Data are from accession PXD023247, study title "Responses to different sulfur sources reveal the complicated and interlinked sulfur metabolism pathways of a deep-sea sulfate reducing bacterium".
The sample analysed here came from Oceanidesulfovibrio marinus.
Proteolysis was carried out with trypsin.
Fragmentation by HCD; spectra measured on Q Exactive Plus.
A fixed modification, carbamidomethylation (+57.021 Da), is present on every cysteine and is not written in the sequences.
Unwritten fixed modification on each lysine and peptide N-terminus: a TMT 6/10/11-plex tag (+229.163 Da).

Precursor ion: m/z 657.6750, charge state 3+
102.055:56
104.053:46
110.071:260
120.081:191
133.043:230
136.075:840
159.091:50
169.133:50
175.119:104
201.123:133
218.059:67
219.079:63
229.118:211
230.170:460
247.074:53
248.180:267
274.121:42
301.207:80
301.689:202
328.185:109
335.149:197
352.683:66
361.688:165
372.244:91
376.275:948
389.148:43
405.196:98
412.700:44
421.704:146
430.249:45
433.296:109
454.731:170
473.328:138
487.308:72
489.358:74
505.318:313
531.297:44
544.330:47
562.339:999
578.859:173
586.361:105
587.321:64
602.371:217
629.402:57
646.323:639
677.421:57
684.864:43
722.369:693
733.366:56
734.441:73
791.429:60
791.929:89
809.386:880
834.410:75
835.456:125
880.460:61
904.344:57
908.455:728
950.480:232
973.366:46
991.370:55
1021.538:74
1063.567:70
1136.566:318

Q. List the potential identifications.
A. EATDYVIN[Deamidated]LCGEK
How sure: 0.98
Other possibilities: nothing close

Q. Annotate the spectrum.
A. y3 at 562.339, y1 at 376.275, b5 at 809.386, imm. Y at 136.075, b6 at 908.455, y4 at 722.369, b4 at 646.323, tag ion at 230.170, b8 at 1136.566, y2 at 505.318, y6 at 950.480, imm. C(cam) at 133.043, int(IN[Deamidated]) at 229.118, y4(2+) at 361.688, int(IN[Deamidated]-28) at 201.123, y5 at 835.456, int(VIN[Deamidated]) at 328.185, b7 at 1021.538, y2-18 at 487.308, y7 at 1063.567, int(CG) at 218.059, y4-18(2+) at 352.683, a6 at 880.460, imm. E at 102.055, y3-18 at 544.330, b2 at 430.249, b3 at 531.297, int(N[Deamidated]LC) at 389.148, int(LC) at 274.121

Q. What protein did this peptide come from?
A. Lactate utilization protein (DQK91_10510, A0A6P1ZIQ6), residues 29 to 41.

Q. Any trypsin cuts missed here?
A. The peptide contains none.